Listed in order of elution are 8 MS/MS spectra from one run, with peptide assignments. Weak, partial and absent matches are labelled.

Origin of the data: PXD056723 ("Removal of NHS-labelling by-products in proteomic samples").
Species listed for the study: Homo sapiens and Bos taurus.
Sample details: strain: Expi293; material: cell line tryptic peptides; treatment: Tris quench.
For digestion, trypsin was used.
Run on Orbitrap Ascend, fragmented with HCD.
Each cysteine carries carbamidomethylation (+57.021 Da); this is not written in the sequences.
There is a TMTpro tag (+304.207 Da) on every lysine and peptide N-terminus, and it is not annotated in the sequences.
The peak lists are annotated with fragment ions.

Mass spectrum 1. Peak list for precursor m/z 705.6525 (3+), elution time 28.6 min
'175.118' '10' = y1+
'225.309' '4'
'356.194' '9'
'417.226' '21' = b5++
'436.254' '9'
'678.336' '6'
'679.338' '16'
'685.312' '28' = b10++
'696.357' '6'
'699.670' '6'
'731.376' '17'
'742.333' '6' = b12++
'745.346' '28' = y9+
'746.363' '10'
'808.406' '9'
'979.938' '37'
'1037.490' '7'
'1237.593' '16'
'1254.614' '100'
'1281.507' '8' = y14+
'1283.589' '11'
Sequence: AREGDCGFGDGGPSGASGR as its M+1 isotope [tentative]

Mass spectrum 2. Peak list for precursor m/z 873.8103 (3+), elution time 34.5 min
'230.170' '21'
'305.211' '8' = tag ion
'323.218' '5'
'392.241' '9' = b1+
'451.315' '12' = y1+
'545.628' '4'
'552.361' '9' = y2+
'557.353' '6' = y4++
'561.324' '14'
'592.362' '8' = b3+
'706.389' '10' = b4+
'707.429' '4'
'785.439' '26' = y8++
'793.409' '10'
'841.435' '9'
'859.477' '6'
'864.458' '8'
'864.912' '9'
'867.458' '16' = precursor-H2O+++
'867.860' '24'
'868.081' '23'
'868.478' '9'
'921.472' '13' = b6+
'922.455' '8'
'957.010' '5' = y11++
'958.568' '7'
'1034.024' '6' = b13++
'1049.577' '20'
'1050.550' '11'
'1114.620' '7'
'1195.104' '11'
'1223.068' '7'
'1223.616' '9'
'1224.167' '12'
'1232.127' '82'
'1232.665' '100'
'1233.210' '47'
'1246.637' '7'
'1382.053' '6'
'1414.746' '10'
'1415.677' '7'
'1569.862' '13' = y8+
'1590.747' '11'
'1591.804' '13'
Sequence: SSLNSQQPTEEKETK as its M+1 isotope [good]

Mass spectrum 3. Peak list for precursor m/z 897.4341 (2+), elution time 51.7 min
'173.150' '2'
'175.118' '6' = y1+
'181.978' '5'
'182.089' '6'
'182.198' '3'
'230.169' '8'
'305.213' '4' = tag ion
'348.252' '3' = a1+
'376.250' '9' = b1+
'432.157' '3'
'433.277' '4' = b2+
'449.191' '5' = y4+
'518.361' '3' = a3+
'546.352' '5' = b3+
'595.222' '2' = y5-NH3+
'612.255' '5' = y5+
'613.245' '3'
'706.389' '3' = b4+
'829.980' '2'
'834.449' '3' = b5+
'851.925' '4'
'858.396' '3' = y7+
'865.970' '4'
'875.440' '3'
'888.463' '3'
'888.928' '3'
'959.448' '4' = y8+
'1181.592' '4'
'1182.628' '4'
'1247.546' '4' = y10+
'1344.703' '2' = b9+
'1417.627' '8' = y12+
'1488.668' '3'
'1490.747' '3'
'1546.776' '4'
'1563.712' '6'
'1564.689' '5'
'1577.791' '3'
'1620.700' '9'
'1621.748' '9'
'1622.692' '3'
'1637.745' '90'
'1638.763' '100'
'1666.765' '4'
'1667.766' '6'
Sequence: AGLCQTFVYGGCR as its M+1 isotope [firm]

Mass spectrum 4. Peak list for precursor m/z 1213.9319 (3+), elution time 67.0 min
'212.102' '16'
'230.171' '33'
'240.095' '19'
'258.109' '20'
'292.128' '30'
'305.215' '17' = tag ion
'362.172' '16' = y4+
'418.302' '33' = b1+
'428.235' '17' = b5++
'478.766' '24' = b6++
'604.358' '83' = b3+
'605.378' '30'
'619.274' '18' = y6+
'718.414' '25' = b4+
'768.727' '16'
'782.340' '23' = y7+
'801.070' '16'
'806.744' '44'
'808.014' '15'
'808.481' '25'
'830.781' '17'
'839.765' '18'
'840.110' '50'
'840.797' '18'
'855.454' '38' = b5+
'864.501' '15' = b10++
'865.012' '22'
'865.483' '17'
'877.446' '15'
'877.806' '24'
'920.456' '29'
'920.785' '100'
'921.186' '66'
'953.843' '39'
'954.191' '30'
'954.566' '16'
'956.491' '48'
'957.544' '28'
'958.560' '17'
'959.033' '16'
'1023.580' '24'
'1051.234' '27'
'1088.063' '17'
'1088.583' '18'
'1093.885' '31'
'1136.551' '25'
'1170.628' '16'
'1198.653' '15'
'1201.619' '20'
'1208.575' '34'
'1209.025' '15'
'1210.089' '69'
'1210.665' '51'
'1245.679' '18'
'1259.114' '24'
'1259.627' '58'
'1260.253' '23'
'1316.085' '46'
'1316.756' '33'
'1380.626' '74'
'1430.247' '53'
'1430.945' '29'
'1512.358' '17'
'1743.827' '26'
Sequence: IADNHTPKELGMEEEDVIEVYQEQTGG [fair]

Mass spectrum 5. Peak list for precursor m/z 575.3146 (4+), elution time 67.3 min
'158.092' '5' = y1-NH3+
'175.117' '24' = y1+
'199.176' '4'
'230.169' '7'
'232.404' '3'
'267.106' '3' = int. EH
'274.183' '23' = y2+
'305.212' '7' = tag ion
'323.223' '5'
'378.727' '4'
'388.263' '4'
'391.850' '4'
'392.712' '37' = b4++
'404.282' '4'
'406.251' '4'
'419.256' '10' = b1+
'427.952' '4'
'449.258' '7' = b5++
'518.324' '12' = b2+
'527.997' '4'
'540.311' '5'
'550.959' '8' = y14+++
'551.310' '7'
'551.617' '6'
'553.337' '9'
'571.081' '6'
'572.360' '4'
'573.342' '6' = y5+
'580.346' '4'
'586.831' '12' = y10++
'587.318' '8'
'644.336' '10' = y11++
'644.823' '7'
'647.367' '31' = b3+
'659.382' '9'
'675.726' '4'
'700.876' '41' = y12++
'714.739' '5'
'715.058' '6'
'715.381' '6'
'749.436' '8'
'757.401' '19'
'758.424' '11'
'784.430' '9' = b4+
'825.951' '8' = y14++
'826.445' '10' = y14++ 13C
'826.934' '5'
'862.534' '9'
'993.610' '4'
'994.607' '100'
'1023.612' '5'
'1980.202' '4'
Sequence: NVEHIIDSLRNEGIEVR as its M+1 isotope [tentative]; NVEHILDSLRNEGIEVR as its M+1 isotope [tentative]

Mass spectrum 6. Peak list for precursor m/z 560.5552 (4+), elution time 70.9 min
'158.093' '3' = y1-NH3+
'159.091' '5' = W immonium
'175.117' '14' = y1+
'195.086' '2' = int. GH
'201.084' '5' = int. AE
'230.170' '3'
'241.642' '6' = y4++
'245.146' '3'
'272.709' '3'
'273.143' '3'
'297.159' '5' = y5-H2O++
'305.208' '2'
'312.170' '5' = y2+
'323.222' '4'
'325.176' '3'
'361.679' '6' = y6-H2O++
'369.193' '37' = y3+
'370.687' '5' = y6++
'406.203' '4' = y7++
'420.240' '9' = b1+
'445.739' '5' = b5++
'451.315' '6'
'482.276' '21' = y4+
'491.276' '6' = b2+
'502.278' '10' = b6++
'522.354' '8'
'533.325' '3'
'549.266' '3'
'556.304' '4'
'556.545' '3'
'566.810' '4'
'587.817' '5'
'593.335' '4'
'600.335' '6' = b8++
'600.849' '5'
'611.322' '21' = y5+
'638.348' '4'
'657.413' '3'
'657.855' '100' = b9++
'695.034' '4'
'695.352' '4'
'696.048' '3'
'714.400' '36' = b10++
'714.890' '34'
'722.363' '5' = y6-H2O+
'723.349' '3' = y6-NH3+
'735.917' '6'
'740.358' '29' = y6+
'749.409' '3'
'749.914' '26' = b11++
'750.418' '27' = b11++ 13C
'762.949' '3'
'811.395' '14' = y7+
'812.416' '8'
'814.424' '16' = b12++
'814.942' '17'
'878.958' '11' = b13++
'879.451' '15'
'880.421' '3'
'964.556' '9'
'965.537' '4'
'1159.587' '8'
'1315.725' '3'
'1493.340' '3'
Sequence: DAWGRLPVDLAEELGHR as its M+1 isotope [good]

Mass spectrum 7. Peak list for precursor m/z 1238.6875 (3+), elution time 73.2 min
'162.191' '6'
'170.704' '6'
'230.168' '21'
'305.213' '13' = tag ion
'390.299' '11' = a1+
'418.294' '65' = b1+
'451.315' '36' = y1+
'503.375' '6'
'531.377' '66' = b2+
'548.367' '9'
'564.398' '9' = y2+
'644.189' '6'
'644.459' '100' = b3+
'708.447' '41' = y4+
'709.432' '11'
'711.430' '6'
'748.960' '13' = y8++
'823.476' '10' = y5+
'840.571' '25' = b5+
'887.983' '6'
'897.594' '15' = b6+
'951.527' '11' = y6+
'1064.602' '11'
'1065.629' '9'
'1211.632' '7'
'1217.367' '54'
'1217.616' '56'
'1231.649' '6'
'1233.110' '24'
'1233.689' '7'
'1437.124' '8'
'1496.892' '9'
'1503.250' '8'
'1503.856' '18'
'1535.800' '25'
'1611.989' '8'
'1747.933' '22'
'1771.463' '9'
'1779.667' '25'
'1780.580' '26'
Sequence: LILPVGPAGGNQM[Oxidation]LEQYDKLQDGSIK as its M+1 isotope [good]

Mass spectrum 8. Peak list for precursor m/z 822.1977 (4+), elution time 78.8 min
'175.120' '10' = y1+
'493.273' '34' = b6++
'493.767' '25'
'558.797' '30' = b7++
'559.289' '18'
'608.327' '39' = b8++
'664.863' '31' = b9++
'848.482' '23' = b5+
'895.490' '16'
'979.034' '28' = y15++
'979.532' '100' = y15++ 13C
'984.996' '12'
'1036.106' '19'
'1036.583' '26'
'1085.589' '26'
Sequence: GLMELHMVLPAPDTDEKNGLNLLR as its M+1 isotope [fair]; GLMELHMVLPAPDTDEKN[Deamidated]GLNLLR [speculative]; GLMELHMVLPAPDTDEKNGLN[Deamidated]LLR [speculative]